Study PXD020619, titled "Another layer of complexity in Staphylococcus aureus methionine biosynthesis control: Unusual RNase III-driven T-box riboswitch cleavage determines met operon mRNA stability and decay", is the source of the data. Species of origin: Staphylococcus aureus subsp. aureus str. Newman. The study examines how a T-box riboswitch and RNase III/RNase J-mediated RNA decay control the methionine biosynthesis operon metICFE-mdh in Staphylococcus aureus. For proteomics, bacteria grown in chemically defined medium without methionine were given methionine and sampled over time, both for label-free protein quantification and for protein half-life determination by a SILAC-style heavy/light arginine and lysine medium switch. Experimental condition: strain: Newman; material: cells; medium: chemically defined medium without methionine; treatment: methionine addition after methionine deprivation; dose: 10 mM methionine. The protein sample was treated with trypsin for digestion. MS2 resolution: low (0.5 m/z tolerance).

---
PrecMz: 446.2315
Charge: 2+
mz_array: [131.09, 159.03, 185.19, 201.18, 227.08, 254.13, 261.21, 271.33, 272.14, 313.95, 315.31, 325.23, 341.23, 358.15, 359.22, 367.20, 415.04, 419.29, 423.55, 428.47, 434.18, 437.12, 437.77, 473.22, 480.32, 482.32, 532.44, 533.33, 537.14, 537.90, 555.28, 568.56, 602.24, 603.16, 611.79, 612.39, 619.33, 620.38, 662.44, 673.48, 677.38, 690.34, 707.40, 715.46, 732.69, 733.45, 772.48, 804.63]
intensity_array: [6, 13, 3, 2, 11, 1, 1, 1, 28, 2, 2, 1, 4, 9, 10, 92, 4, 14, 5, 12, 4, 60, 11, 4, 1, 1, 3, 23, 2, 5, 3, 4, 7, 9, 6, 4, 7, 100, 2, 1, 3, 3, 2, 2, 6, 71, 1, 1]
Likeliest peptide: SALSNFSR(+10) (near certain)
Modified residues: a heavy SILAC label on R8
Elemental formula: C31[13C]6H60N8[15N]4O13
Monoisotopic mass: 890.4485 Da
Mass error: -0.1 ppm
Observed mass: 890.448 Da
Peak annotations: 131.09 = a2+, 159.03 = b2+, 185.19 = y1+, 272.14 = y2+ or b3+, 341.23 = b4-H2O+, 358.15 = y6-H2O++, 359.22 = b4+, 367.20 = y6++, 419.29 = y3+, 437.12 = precursor-H2O++, 473.22 = b5+, 533.33 = y4+, 620.38 = y5+, 690.34 = b7-NH3+, 707.40 = b7+, 715.46 = y6-H2O+, 733.45 = y6+